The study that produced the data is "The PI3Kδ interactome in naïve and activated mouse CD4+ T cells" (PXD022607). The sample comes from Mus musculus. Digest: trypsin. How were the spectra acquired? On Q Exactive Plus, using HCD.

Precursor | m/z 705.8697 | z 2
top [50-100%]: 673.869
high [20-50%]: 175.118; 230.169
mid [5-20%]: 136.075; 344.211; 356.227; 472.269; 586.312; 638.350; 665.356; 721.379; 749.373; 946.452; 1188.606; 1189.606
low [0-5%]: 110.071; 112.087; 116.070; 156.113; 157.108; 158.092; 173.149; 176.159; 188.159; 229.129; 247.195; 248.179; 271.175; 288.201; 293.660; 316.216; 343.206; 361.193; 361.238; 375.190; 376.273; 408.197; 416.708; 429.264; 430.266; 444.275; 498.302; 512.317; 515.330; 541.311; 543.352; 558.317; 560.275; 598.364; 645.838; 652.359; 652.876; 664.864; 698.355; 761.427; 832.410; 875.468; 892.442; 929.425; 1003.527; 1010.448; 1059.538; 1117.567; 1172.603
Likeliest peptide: [TMT6plex]-NQNYM[Oxidation]NILR (99%)
Formula: C57[13C]4H100N17[15N]O18S
Precursor error: -2.8 ppm
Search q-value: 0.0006
Protein: Phosphatidylinositol 3,4,5-trisphosphate 5-phosphatase 1 (Inpp5d, Q9ES52)
Organism: Mus musculus
Observed mass: 1409.725 Da
Peaks accounted for:
175.118: y1
288.201: y2
515.330: y4
344.211: b1
472.269: b2
586.312: b3
749.373: b4
1010.448: b6
157.108: y1-18
158.092: y1-17
271.175: y2-17
498.302: y4-17
598.364: y5-64
761.427: y6-64
875.468: y7-64
1003.527: y8-64
832.410: b5-64
946.452: b6-64
1059.538: b7-64
316.216: a1
444.275: a2
558.317: a3
721.379: a4
673.869: precursor-64^2
112.087: immonium R-17
136.075: immonium Y
230.169: whole tag